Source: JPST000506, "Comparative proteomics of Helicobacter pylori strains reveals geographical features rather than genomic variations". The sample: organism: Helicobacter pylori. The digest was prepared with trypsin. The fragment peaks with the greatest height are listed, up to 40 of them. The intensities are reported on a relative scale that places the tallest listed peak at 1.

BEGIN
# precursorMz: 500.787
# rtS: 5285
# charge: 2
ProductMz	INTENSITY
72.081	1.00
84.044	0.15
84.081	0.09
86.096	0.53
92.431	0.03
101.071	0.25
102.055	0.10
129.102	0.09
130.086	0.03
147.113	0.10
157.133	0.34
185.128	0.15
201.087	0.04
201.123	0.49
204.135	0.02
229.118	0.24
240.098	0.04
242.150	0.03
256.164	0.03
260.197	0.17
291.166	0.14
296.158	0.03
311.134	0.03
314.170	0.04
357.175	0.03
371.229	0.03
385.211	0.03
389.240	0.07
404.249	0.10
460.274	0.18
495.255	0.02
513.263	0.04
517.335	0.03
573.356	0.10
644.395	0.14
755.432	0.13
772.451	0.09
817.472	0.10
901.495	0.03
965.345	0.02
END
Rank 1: VEQALAELK (99%)
Calculated monoisotopic mass: 999.5601 Da
Intensity explained: 88%
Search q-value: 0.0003
Precursor neutral mass: 999.559 Da
Order not shown by the fragments: none
Explained peaks:
immonium V: 72.08
immonium E-18: 84.04
immonium K-17: 84.08
immonium L/I: 86.10
immonium Q: 101.07
immonium E: 102.06
y(1)-18: 129.10
y(1)-17: 130.09
y(1): 147.11
internal AL-28: 157.13
internal AL: 185.13
internal AE: 201.09
a(2): 201.12
b(2): 229.12
internal ALA: 256.16
y(2): 260.20
internal LAE-18: 296.16
internal LAE: 314.17
b(3): 357.18
y(3)-18: 371.23
y(3): 389.24
y(4): 460.27
y(5): 573.36
y(6): 644.40
y(7)-17: 755.43
y(7): 772.45
y(8): 901.50